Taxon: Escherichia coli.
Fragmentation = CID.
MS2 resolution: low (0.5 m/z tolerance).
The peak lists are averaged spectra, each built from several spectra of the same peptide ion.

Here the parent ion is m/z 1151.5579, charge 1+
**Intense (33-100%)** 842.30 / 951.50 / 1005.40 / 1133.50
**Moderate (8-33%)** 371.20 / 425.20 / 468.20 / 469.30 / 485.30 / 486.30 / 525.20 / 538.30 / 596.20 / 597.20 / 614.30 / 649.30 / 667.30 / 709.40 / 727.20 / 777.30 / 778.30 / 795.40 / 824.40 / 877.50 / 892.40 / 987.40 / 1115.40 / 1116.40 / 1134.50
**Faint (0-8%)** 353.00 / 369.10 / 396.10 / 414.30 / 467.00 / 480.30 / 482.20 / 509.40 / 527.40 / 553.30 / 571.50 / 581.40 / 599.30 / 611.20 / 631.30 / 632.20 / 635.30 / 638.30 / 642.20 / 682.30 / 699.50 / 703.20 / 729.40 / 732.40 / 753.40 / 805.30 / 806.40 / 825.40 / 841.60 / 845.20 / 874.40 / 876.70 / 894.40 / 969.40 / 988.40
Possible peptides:
1. AEGVQEIDYK	0.99
PTMs: none | Elemental formula: C50H78N12O19 | Calculated mass: 1150.5506 Da | Explained intensity: 58%
Labelled peaks:
- y3+, 425.20
- y4+, 538.30
- y5+, 667.30
- y6+, 795.40
- y8+, 951.50
- b5+, 485.30
- b6+, 614.30
- b7+, 727.20
- b8+, 842.30
- b9+, 1005.40
- y5-H2O+, 649.30
- y6-H2O+, 777.30
- b6-H2O+, 596.20
- b7-H2O+, 709.40
- b8-H2O+, 824.40
- b9-H2O+, 987.40
- prec-H2O+, 1133.50
- b8-H2O+ isotope, 825.40
- b9-H2O+ isotope, 988.40